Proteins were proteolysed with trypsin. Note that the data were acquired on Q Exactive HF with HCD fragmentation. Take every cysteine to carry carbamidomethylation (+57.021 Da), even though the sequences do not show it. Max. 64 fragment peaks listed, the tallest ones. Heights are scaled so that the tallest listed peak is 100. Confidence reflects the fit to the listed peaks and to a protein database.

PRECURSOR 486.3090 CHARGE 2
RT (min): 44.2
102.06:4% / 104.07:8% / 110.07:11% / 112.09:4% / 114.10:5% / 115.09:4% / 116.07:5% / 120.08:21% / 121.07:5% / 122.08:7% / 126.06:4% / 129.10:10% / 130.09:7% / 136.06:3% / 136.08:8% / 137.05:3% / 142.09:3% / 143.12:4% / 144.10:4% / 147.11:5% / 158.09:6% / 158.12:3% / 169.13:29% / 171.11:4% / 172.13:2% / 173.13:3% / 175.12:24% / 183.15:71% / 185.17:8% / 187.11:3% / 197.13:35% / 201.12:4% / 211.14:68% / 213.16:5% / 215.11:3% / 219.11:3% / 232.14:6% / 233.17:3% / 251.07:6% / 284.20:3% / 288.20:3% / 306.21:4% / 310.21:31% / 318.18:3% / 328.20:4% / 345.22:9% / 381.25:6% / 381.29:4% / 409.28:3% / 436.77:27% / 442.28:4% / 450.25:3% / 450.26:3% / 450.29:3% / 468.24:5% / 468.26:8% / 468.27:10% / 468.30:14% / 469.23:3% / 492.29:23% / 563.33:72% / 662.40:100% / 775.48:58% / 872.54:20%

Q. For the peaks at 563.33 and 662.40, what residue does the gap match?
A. The difference is 99.07, which corresponds to valine (V), residue mass 99.07.

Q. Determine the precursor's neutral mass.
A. The m/z less the proton mass (1.00728), all multiplied by 2, is 970.603 Da.

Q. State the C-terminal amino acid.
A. It is arginine (R).

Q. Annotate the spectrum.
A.
175.12 → y1
232.14 → y2
345.22 → y3
492.29 → y4
563.33 → y5
662.40 → y6
775.48 → y7
872.54 → y8
436.77 → y8^2+
197.13 → b2
310.21 → b3
409.28 → b4
158.09 → y1-17
215.11 → y2-17
328.20 → y3-17
169.13 → a2
381.29 → a4
143.12 → int(VA-28)
171.11 → int(VA)
183.15 → int(PL-28)
185.17 → int(LV-28)
211.14 → int(PL)
213.16 → int(LV)
219.11 → int(AF)
284.20 → int(LVA)
318.18 → int(VAF)
381.25 → int(PLVA)
112.09 → Imm-R-17
120.08 → Imm-F

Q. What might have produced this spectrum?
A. VPLVAFIGR, probability 99%